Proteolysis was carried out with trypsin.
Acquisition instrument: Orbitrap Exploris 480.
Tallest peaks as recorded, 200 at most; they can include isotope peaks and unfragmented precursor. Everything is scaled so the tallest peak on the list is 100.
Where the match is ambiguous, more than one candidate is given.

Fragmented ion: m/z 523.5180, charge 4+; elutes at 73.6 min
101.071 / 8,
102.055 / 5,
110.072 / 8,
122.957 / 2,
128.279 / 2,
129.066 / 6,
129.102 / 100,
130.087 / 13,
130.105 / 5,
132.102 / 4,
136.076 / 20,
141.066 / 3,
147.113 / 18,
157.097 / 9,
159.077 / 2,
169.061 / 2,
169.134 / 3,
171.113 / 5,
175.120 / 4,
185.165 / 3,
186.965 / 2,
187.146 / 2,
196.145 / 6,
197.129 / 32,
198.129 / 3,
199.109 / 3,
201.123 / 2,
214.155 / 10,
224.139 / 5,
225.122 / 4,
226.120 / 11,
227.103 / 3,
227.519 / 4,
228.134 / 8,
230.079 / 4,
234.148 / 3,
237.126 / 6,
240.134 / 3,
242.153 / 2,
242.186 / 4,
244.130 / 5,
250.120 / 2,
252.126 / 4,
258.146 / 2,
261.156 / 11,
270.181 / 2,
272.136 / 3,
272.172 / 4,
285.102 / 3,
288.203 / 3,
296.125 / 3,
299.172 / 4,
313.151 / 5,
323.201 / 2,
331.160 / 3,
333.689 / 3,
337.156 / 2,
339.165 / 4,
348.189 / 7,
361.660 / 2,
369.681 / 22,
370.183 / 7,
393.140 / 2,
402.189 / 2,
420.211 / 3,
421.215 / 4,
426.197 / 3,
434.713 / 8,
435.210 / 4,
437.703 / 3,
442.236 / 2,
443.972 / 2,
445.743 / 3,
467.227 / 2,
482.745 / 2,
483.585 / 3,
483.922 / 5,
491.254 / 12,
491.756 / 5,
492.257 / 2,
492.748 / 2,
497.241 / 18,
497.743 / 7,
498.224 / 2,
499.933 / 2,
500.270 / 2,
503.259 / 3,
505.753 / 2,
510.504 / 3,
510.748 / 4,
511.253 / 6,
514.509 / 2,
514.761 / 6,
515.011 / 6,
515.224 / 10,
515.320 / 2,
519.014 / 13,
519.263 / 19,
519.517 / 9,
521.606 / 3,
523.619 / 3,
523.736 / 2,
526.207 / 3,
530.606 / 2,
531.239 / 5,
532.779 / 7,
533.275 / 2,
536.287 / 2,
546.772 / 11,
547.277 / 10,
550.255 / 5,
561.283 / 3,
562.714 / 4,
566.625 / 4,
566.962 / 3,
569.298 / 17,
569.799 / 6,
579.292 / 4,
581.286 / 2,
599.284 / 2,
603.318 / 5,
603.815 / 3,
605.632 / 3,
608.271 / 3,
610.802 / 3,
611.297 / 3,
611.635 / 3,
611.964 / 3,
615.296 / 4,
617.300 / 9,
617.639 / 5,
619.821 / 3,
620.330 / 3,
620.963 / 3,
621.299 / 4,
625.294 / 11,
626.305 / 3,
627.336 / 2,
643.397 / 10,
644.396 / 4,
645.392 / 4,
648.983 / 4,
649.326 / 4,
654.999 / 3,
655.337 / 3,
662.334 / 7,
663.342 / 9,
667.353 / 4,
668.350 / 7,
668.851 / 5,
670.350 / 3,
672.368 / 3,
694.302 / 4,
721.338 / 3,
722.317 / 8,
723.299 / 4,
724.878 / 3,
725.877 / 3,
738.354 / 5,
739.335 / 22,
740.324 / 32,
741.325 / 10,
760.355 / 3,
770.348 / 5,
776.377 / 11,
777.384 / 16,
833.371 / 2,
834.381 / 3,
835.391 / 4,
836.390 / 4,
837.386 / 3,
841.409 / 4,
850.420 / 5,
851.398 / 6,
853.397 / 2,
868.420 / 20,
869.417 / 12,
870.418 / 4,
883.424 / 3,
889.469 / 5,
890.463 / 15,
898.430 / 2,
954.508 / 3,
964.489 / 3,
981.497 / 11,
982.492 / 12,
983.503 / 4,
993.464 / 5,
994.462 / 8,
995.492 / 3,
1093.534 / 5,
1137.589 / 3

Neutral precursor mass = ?
Applying (m/z − 1.00728) × 4 yields 2090.043 Da.

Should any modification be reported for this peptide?
The answer is no.

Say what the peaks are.
a1 101.071, immonium E 102.055, y1-H2O 129.102, y1-NH3 130.087, y1-H2O isotope 130.105, immonium Y 136.076, int TG-H2O 141.066, y1 147.113, int GV 157.097, int TG 159.077, int PT-CO 171.113, int PT 199.109, a2 214.155, b2-H2O 224.139, b2-NH3 225.122, int LN 228.134, int DN 230.079, int TGV-H2O 240.134, b2 242.153, int LK 242.186, y2-NH3 244.130, int TGV 258.146, y2 261.156, int GVL 270.181, int RD 272.136, y5++ 313.151, y3-NH3 331.160, b3-NH3 339.165, y3 348.189, y6-H2O++ 361.660, b6-H2O++ 369.681, b6-H2O++ isotope 370.183, int DNY 393.140, y7-NH3++ 426.197, y7++ 434.713, b4-H2O 467.227, y8-NH3++ 482.745, y8++ 491.254, y8++ isotope 491.756, y8++ 2nd isotope 492.257, b9-H2O++ 497.241, b9-H2O++ isotope 497.743, y4 511.253, int NERD 515.224, p-H2O++++ 519.014, p-NH3++++ 519.263, p-NH3++++ isotope 519.517, b10-H2O++ 546.772, b10-H2O++ isotope 547.277, y10++ 569.298, y10++ isotope 569.799, y15+++ 579.292, b11-H2O++ 603.318, b11-H2O++ isotope 603.815, y5-NH3 608.271, y16+++ 617.300, y16+++ isotope 617.639, y11++ 619.821, y5 625.294, b17+++ 648.983, y17+++ 654.999, y17+++ isotope 655.337, y12++ 668.350, y12++ isotope 668.851, y6-H2O 722.317, y6-NH3 723.299, b13-H2O++ 724.878, b6-H2O 738.354, b6-NH3 739.335, y6 740.324, y6 isotope 741.325, b7-NH3 836.390, b7-NH3 isotope 837.386, y7-NH3 851.398, y7 868.420, y7 isotope 869.417, y7 2nd isotope 870.418, y8-NH3 964.489, y8 981.497, y8 isotope 982.492, y8 2nd isotope 983.503, b9-H2O 993.464, b9-NH3 994.462, b10-NH3 1093.534, y10 1137.589

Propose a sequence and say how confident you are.
QLNERDPTGVLKDNYSNK 0.99

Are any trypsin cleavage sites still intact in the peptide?
2, located after R5 and K12.

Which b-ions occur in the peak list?
b2 and b17.